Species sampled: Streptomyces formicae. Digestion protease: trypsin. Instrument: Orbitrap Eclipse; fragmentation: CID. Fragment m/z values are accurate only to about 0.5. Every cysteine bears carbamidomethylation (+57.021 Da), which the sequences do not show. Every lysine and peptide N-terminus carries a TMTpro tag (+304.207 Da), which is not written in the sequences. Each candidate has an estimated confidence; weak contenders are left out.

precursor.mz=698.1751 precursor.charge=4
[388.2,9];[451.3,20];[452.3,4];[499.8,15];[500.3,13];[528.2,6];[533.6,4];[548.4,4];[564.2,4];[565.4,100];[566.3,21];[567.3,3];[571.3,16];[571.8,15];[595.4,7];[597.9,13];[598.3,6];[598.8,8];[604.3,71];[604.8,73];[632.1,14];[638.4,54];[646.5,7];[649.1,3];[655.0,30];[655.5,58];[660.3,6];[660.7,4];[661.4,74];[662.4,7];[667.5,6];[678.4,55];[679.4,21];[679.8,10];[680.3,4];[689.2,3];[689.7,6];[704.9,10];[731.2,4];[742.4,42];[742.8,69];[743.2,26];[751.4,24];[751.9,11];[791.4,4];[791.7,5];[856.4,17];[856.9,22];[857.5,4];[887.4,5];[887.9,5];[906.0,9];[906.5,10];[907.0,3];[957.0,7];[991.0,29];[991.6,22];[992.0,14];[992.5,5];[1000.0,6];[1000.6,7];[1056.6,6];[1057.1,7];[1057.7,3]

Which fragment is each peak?
y2: 565.4
y3: 678.4
b11++: 751.4
b13++: 856.9
y3 13C: 679.4
y2 13C: 566.3
y1: 451.3
b6++: 499.8
b8++: 597.9
b14++: 906.5
b17++: 1056.6
y1 13C: 452.3

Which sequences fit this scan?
{"RPVIIDPVYGSPLVTSLINK": 0.99}

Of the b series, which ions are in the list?
b6, b8, b11, b13, b14 and b17.